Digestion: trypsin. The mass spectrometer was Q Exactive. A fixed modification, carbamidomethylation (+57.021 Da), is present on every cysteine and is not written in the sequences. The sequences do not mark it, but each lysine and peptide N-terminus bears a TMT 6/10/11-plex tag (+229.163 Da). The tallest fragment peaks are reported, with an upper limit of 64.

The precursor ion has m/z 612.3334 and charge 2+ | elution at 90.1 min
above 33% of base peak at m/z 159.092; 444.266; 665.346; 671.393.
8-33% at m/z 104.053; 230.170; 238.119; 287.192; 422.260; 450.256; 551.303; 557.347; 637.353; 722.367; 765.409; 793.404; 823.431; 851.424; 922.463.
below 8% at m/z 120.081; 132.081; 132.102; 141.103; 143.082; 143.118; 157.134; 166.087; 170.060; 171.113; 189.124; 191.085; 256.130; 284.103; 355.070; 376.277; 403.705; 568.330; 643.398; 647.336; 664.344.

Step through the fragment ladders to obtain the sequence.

The 2+ precursor ion, m/z 612.3334, has neutral mass 1222.652 Da.

b series, N-terminal residue first, counted from a proton (1.007):
b1 287.192: +286.185 = G with the terminal +229.16
b2 450.256: +163.064 = Y
b3 551.303: +101.047 = T
b4 665.346: +114.043 = N
b5 851.424: +186.078 = W
b6 922.463: +71.039 = A
From the final b ion to the whole peptide (MH+ minus water): 283.19 = a stretch of undetermined residues

That gives GYTNWA<gap 283.19>; these steps do not settle the rest.

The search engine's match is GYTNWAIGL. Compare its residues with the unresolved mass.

The gap of 283.19 is IGL, calculated 283.190.
Its calculated mass is 1222.655 Da, and the precursor gives 1222.652.

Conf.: secure
Annotated peaks: y1 132.10, y2 189.12, b1 287.19, b2 450.26, b3 551.30, b4 665.35, b5 851.42, b6 922.46, y2-H2O 171.11, b4-H2O 647.34, a2 422.26, a4 637.35, a5 823.43, Imm-W 159.09, tag ion 230.17